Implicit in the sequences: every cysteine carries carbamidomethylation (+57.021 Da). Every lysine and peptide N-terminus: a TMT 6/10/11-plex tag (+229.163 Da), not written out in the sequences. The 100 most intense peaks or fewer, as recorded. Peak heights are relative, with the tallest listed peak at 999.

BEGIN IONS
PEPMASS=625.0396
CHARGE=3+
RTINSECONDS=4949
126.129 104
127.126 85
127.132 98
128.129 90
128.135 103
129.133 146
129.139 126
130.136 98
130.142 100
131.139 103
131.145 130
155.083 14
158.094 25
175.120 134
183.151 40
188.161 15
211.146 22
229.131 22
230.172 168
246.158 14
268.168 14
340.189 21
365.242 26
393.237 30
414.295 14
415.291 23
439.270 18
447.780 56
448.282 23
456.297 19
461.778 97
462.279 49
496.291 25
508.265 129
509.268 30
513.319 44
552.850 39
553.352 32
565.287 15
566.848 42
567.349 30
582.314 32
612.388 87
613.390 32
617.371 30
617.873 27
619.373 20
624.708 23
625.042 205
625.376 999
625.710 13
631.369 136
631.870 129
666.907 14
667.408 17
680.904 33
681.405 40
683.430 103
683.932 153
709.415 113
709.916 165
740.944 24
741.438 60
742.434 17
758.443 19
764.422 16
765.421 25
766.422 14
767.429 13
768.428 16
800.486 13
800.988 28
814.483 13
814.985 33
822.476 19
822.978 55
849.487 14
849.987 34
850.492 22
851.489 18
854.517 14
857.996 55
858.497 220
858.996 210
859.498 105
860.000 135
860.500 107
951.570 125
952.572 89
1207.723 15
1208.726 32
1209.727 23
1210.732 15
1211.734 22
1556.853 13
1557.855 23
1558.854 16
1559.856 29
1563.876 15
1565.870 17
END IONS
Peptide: YDGKPIEVGPLAR, 99%
Precursor mass error: +5.1 ppm | Explained intensity: 58% | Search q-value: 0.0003 | Protein: Hydrogen:quinone oxidoreductase (Dhaf_2742, B8FWF6) | Taxon: Desulfitobacterium hafniense
Peaks accounted for: 126.13 = reporter ion, 127.13 = reporter ion, 127.13 = reporter ion, 128.13 = reporter ion, 128.14 = reporter ion, 129.13 = reporter ion, 129.14 = reporter ion, 130.14 = reporter ion, 130.14 = reporter ion, 131.14 = reporter ion, 131.15 = reporter ion, 155.08 = int. GP, 158.09 = y1-NH3, 175.12 = y1, 183.15 = int. PI-CO, 211.15 = int. PI, 229.13 = y2-NH3, 230.17 = whole tag, 246.16 = y2, 268.17 = int. GPL, 340.19 = int. PIE, 365.24 = a1, 393.24 = b1, 415.29 = int. GK, 439.27 = y4-NH3, 456.30 = y4, 461.78 = b4++, 462.28 = b4++ iso1, 496.29 = y5-NH3, 508.27 = b2, 509.27 = b2 iso1, 513.32 = y5, 565.29 = b3, 566.85 = b6++, 567.35 = b6++ iso1, 612.39 = y6, 613.39 = y6 iso1, 625.04 = precursor+++, 631.37 = b7++, 631.87 = b7++ iso1, 680.90 = b8++, 681.41 = b8++ iso1, 683.43 = y11++, 683.93 = y11++ iso1, 709.42 = b9++, 709.92 = b9++ iso1, 740.94 = y12++, 741.44 = y7, 814.48 = b11++, 854.52 = y8, 951.57 = y9, 952.57 = y9 iso1

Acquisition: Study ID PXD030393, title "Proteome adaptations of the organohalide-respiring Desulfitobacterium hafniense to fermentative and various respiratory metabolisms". The sample derives from Desulfitobacterium hafniense DCB-2. Recorded for this sample: strain: DCB-2; material: cells; extract: OFF-Gel peptide fraction; fraction: 05. Digestion enzyme: trypsin. Fragmentation by HCD; spectra measured on Orbitrap Fusion Lumos.